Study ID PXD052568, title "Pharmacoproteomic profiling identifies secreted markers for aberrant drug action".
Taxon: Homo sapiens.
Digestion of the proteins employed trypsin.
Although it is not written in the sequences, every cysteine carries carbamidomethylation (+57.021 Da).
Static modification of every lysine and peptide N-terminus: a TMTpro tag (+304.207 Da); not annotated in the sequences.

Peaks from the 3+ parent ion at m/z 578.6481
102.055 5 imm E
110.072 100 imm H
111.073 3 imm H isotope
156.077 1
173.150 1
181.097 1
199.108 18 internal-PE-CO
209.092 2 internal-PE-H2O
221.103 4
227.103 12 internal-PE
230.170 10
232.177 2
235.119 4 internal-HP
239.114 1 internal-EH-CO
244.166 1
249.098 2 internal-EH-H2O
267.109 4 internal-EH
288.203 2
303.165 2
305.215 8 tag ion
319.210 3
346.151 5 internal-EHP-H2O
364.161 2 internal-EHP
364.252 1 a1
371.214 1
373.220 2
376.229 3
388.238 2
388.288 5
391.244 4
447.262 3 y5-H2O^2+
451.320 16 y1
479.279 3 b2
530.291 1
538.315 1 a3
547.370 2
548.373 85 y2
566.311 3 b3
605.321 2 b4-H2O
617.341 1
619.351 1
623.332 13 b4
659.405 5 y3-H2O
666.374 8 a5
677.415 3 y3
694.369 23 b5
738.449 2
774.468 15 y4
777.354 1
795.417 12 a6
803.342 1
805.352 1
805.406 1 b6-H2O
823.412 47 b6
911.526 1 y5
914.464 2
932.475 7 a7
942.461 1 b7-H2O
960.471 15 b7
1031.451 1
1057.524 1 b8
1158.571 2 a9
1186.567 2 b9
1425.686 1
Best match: SSSGAEHPEPK - confident, 99%
Molecular formula: C62[13C]14H122N16[15N]4O25
Monoisotopic mass: 1732.9241 Da
Precursor mass error: -0.9 ppm
Bond coverage: 9 of 10
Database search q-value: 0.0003
Protein match: Ras-associated and pleckstrin homology domains-containing protein 1 (RAPH1, Q70E73)
Protein positions: 983-993
Protein's organism: Homo sapiens
Neutral mass: 1732.922 Da